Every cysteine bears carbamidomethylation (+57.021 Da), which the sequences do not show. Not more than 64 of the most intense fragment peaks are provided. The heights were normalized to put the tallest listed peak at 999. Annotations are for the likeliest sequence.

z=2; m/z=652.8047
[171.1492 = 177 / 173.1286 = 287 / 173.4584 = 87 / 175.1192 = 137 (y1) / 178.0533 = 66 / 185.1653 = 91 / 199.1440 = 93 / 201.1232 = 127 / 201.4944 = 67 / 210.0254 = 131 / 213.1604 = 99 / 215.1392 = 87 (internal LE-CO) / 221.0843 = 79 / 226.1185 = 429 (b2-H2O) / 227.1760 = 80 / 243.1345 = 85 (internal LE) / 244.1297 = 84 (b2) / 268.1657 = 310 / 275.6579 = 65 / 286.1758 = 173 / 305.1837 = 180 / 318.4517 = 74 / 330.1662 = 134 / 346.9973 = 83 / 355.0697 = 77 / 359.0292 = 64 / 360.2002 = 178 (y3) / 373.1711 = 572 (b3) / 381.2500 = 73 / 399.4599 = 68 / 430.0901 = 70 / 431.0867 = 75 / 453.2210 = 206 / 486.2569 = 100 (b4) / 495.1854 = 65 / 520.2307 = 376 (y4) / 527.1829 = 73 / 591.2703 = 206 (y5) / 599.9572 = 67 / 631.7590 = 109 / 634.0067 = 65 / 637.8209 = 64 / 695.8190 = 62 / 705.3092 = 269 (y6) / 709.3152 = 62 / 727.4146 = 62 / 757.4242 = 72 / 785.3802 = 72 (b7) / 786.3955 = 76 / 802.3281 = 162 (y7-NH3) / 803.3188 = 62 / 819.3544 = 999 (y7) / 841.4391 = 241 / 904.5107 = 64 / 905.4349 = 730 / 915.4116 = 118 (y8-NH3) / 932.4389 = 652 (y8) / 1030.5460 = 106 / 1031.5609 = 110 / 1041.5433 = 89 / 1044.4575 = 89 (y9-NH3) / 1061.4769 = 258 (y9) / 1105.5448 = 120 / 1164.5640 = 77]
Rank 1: (+43.01)-SLELNNACGQR
Chance of being right: 90%
Could also be: -
Chemical formula: C50H85N19O20S
Precursor mass error: +0.7 ppm
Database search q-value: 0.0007
From protein: Glutamate synthase alpha subunit C-terminal domain-containing protein (cbdbA1054, A0A916NZI3)
Protein positions: 39-49
Species: Dehalococcoides mccartyi
Neutral mass: 1303.595 Da

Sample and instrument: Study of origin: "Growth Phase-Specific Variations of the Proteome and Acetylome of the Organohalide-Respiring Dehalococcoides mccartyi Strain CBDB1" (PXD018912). In terms of species, the sample is from Dehalococcoides mccartyi CBDB1. Sample details: strain: CBDB1; material: cells; medium: carbonate-buffered synthetic medium with acetate, hydrogen and 1,2,3-trichlorobenzene. Proteolysis was carried out with trypsin.